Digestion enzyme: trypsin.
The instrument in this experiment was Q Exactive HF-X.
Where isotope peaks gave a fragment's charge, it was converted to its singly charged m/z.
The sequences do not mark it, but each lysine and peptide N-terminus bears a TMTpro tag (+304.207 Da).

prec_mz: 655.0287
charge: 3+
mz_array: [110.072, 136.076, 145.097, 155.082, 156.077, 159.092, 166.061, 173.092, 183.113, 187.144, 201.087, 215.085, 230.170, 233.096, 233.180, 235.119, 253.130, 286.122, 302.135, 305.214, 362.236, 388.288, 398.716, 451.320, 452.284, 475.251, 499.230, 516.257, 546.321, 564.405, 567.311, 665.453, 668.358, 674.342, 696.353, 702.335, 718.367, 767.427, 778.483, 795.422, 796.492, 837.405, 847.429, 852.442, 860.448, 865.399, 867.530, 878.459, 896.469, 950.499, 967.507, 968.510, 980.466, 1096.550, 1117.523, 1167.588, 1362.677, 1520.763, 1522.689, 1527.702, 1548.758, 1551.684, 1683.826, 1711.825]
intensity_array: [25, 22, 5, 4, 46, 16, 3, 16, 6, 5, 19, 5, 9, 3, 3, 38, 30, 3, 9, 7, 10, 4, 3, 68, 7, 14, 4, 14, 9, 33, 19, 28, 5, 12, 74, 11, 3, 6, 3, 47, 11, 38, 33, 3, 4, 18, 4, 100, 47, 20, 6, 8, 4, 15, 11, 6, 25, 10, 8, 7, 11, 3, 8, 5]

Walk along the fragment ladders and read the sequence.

Precursor: m/z 655.0287; charge: 3+; neutral mass: 1962.064 Da.

y fragments, read from the C-terminus, starting with one water and one proton (19.018):
y1 451.320: +432.302 = K(+304.21)
y2 564.405: +113.085 = L/I
y3 665.453: +101.048 = T
y4 796.492: +131.039 = M
y5 867.530: +71.038 = A
Gap between the last y ion and the whole peptide (MH+): 1095.54 = unidentified residues

We read the b series from the N-terminus, starting from a proton (1.007):
b1 452.284: +451.277 = F with the terminal +304.21
b2 567.311: +115.027 = D
b3 696.353: +129.042 = E
b4 795.422: +99.069 = V
b5 896.469: +101.047 = T
b6 967.507: +71.038 = A
b7 1096.550: +129.043 = E
b8 1167.588: +71.038 = A

The peptide FDEVTAEAMTLK is the match, with a theoretical mass of 1962.063 Da. The ladders do not distinguish L from I.

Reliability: very high, 99%
Fragment annotation: 878.459 -> b5-H2O; 696.353 -> b3; 451.320 -> y1; 896.469 -> b5; 795.422 -> b4; 564.405 -> y2; 665.453 -> y3; 567.311 -> b2; 201.087 -> internal AE; 173.092 -> internal TA; 1096.550 -> b7; 796.492 -> y4; 302.135 -> internal TAE; 305.214 -> whole tag; 452.284 -> b1; 1167.588 -> b8; 967.507 -> b6; 767.427 -> a4; 668.358 -> a3; 145.097 -> internal TA-CO; 215.085 -> internal MT-H2O; 867.530 -> y5; 155.082 -> internal TA-H2O; 233.096 -> internal MT; 778.483 -> y4-H2O